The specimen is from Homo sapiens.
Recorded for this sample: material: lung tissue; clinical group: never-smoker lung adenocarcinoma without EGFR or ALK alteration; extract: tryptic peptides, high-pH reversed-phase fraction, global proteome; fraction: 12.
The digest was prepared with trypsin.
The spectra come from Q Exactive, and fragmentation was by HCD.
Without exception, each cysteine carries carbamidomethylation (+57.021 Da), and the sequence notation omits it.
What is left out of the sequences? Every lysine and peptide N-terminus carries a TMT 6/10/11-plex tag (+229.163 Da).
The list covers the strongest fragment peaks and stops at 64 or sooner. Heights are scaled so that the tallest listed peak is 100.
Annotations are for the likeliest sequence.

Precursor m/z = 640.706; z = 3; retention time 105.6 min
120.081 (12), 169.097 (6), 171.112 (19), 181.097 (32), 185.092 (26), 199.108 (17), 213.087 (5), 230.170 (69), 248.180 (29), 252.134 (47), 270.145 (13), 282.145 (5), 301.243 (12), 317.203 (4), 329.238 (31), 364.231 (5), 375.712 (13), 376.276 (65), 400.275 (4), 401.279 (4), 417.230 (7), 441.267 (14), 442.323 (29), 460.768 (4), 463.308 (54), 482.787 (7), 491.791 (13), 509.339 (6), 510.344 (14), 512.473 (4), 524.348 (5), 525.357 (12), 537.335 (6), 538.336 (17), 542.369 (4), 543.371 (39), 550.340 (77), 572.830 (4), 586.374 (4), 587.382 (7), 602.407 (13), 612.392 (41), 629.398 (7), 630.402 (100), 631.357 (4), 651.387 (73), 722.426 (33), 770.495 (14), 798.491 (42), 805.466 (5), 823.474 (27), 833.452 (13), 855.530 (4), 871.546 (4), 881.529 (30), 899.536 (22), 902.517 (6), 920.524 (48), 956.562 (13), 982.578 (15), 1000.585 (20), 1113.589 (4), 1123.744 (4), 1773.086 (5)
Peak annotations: y1 = 376.276; y2 = 463.308; y3 = 550.340; y4 = 651.387; y5 = 722.426; y6 = 823.474; y7 = 920.524; y7^2+ = 460.768; b1 = 329.238; b2 = 442.323; b3 = 543.371; b4 = 630.402; b6 = 798.491; b7 = 899.536; b8 = 1000.585; y6-18 = 805.466; y7-18 = 902.517; b3-18 = 525.357; b4-18 = 612.392; b7-18 = 881.529; b8-18 = 982.578; a1 = 301.243; a4 = 602.407; a6 = 770.495; a7 = 871.546; internal PA = 169.097; internal TP-28 = 171.112; internal TP-18 = 181.097; internal SP = 185.092; internal TP = 199.108; internal PAT-18 = 252.134; internal PAT = 270.145; tag ion = 230.170
Hits:
#1 VLTSPATTPTATSSK: very strong, 99%
Chemical formula: C78[13C]8H148N18[15N]2O28
Monoisotopic mass: 1919.0981 Da
Share of listed intensity explained: 81%
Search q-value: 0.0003
Protein: Mucin-5B (MUC5B, Q9HC84)
Protein positions: 4281-4295
Protein's organism: Homo sapiens
Residues the ladder does not order: P5-A6